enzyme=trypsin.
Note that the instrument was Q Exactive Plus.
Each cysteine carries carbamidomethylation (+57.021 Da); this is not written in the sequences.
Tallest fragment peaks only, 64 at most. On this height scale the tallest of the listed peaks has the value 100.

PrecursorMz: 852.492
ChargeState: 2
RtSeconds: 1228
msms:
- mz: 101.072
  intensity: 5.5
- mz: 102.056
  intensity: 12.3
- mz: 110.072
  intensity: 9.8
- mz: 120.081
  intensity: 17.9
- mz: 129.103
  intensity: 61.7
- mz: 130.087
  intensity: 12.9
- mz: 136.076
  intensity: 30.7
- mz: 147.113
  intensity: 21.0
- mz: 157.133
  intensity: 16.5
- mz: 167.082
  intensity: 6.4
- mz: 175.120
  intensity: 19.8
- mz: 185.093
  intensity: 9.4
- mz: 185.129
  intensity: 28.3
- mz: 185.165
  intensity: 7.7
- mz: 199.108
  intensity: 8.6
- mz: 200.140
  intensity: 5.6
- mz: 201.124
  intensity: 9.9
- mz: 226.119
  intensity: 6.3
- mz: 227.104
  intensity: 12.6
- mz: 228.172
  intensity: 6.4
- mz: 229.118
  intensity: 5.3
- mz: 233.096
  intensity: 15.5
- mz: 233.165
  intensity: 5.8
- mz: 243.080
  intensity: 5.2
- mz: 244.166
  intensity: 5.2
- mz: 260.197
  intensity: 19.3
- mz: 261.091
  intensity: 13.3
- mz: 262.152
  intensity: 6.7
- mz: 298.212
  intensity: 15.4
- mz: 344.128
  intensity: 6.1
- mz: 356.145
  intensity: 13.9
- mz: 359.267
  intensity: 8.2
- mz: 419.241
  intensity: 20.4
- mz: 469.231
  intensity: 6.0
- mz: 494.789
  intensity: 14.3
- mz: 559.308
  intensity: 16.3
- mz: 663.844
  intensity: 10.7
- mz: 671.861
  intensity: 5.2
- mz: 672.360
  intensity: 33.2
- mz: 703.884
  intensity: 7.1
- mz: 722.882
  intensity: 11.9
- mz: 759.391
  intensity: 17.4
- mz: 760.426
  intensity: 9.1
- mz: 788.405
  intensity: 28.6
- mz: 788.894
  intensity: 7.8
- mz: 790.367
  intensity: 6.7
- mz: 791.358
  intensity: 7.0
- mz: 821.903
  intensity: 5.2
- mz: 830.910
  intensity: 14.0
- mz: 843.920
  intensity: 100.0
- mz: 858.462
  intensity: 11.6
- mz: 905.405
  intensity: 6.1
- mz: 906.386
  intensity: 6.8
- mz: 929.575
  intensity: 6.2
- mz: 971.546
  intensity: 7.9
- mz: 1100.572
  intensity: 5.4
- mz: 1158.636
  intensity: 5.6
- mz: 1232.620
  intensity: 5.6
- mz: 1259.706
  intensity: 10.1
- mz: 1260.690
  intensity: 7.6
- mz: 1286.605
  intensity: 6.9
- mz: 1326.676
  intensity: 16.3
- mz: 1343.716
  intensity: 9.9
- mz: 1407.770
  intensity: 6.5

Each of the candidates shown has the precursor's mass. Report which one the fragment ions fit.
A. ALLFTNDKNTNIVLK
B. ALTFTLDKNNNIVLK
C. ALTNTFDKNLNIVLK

A: ALLFTNDKNTNIVLK. The counts of b and y ions that match are 12 for A, 7 for B and 7 for C.

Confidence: 0.99
Explained peaks:
147.113	y1
260.197	y2
359.267	y3
929.575	y8
1158.636	y10
1259.706	y11
703.884	y12 2+
760.426	y13 2+
185.129	b2
298.212	b3
1232.620	b11
722.882	b13 2+
129.103	y1-H2O
130.087	y1-NH3
1100.572	b10-H2O
157.133	a2
120.081	immonium F